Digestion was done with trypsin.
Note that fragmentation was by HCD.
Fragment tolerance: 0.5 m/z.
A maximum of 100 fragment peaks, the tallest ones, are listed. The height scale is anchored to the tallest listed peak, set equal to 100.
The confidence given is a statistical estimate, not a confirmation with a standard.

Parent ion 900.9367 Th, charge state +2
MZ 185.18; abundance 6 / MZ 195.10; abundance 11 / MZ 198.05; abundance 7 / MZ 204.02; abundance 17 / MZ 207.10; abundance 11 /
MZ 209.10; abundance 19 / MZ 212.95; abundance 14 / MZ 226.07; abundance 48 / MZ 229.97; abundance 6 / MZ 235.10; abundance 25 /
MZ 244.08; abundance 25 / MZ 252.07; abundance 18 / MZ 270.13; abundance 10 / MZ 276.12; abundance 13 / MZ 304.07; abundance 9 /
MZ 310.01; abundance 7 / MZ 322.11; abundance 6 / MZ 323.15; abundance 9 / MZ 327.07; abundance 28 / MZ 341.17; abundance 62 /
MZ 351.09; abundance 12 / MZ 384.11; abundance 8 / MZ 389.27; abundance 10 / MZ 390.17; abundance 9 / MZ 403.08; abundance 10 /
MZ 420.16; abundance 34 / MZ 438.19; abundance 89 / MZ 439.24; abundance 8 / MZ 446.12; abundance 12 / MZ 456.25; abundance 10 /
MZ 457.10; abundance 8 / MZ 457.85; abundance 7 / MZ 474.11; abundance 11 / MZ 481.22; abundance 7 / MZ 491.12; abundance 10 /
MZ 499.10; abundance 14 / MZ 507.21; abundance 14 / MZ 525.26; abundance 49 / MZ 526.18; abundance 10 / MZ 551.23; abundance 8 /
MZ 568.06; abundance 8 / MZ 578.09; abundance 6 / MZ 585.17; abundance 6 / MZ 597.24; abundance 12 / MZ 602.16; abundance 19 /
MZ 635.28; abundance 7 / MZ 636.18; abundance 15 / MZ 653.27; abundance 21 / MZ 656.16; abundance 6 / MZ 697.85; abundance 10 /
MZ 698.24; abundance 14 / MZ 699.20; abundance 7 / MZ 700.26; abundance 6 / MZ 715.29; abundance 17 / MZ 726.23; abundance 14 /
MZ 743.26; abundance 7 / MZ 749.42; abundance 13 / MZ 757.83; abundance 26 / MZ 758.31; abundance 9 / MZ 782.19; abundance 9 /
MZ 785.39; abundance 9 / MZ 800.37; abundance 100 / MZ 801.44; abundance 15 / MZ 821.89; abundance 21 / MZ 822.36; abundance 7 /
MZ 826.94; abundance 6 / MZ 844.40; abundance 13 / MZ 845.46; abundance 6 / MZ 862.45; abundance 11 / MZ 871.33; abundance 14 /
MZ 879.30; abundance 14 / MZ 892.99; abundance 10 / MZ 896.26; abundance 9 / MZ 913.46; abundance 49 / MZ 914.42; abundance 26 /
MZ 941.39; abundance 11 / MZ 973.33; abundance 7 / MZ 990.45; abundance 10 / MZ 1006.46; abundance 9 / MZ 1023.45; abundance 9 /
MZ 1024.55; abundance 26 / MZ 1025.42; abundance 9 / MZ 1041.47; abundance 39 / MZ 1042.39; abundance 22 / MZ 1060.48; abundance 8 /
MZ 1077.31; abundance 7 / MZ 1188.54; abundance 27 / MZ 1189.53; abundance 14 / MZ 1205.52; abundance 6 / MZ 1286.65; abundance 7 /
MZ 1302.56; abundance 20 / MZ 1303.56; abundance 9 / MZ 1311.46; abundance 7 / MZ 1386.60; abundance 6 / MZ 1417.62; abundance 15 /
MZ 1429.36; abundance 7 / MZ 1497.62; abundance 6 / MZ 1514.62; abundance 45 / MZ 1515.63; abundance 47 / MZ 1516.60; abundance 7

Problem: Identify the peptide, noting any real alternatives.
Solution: (carb)-DKPDNFQLFQSPHGK, probable

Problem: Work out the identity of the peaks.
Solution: 204.02 [y2], 341.17 [y3], 438.19 [y4], 525.26 [y5], 653.27 [y6], 800.37 [y7], 913.46 [y8], 1041.47 [y9], 1188.54 [y10], 1302.56 [y11], 1417.62 [y12], 1514.62 [y13], 757.83 [y13++], 821.89 [y14++], 384.11 [b3], 499.10 [b4], 323.15 [y3-H2O], 420.16 [y4-H2O], 507.21 [y5-H2O], 635.28 [y6-H2O], 1023.45 [y9-H2O], 1497.62 [y13-NH3], 270.13 [b2-NH3], 481.22 [b4-H2O], 743.26 [b6-NH3], 871.33 [b7-NH3], 585.17 [a5], 973.33 [a8], 439.24 [y4 isotope], 526.18 [y5 isotope], 801.44 [y7 isotope], 914.42 [y8 isotope], 1042.39 [y9 isotope], 1189.53 [y10 isotope], 1303.56 [y11 isotope], 1515.63 [y13 isotope]

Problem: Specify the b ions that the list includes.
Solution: b3 and b4.

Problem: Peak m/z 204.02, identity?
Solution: mz=204.02; ion=y2; description=the last 2 residues (GK), charge 1+

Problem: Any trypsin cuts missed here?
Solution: It has none.

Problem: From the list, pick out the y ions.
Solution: y2, y3, y4, y5, y6, y7, y8, y9, y10, y11, y12, y13 and y14.